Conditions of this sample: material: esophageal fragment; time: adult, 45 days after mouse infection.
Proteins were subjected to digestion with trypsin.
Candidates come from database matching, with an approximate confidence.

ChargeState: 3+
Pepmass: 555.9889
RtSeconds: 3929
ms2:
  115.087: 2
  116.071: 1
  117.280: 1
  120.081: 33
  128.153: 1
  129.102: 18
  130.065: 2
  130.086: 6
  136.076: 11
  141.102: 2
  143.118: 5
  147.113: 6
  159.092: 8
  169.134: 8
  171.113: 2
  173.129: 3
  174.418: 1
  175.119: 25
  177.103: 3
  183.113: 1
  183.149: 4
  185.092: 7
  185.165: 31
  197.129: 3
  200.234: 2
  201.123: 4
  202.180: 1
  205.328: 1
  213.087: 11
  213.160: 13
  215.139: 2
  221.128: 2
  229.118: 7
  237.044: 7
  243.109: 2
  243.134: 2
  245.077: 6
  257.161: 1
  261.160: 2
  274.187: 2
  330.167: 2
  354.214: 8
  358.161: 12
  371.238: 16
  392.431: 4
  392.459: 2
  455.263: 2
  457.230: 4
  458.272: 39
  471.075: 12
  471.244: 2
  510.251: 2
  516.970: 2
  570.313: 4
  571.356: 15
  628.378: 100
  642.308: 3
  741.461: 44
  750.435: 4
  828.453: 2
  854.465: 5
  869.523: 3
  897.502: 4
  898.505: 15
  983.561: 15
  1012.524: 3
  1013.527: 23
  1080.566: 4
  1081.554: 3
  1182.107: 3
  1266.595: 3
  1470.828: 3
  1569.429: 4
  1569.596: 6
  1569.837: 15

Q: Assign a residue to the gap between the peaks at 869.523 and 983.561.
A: Spacing 114.038 -> asparagine (N), residue mass 114.043.

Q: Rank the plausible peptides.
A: IVIDEINGALGISPVR
ID confidence: confident

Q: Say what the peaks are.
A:
143.118  int LG-CO
169.134  int PV-CO
171.113  int LG
173.129  int IS-CO
175.119  y1
183.113  int IS-H2O
185.092  int SP
185.165  a2
197.129  int PV
201.123  int IS
213.160  b2
215.139  int EI-CO
221.128  y4-NH3++
229.118  int ID
243.109  int NGA
243.134  int EI
245.077  int DE
257.161  y2-NH3
274.187  y2
354.214  y3-NH3
358.161  int IDE
371.238  y3
457.230  int VIDE
458.272  y4
471.244  int IDEI
570.313  b5
571.356  y5
628.378  y6
741.461  y7
854.465  b8
869.523  y9
983.561  y10

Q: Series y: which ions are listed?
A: y1, y2, y3, y4, y5, y6, y7, y9 and y10.

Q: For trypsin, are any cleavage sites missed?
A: No, none.